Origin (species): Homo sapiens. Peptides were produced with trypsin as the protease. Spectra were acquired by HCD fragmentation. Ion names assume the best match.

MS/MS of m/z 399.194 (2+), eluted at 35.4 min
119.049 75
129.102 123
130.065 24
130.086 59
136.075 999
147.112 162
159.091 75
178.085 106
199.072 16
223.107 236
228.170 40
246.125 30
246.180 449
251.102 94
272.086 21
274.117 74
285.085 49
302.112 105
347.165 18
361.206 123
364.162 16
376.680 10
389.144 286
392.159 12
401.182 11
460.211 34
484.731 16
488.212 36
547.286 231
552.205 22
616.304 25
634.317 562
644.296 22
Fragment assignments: 129.102: y1-18; 130.086: y1-17; 136.075: immonium Y; 147.112: y1; 159.091: immonium W; 223.107: a2; 228.170: y2-18; 246.180: y2; 251.102: b2; 274.117: internal SW; 302.112: internal WD; 361.206: y3; 389.144: internal SWD; 401.182: internal WDV; 488.212: internal SWDV; 547.286: y4; 552.205: b4; 616.304: y5-18; 634.317: y5
Candidate: YSWDVK
Est. probability: 99%
Chemical formula: C38H52N8O11
Intensity explained: 89%
Neutral mass: 796.373 Da
Residues the ladder does not order: none